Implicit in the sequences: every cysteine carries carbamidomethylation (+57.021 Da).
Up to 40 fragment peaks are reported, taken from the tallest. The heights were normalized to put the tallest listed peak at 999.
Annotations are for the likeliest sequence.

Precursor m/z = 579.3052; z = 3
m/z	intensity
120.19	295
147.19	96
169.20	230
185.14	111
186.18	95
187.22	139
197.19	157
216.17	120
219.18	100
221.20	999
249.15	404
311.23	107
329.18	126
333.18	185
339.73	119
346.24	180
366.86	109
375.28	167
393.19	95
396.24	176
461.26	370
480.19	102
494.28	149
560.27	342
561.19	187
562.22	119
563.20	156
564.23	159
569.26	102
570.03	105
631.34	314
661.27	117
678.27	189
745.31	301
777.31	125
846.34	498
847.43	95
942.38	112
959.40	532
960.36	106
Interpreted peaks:
147.19 → y1 +K
346.24 → y3 +QA
461.26 → y4 +D
560.27 → y5 +V
631.34 → y6 +A
745.31 → y7 +N
846.34 → y8 +T
959.40 → y9 +L
480.19 → y9++
249.15 → b2 +TF
396.24 → b3 +F
678.27 → b6 +ANP
777.31 → b7 +V
329.18 → y3-NH3
563.20 → b5-H2O
564.23 → b5-NH3
661.27 → b6-NH3
221.20 → a2
120.19 → F immonium
847.43 → y8 M+1
960.36 → y9 M+1
Assignment: TFFANPVLTNAVDQAK
Reliability: 0.99
Intensity explained: 69%
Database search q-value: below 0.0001
Precursor neutral mass: 1734.894 Da
Stretches of unproven order: T1-F2, A4-P6, Q14-A15

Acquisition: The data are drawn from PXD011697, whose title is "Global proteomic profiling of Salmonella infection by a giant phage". The sample analysed here came from Salmonella phage SPN3US. The protein sample was treated with trypsin for digestion. Which instrument? Orbitrap Fusion Lumos. Fragments were measured at unit resolution, so match them within 0.5 m/z.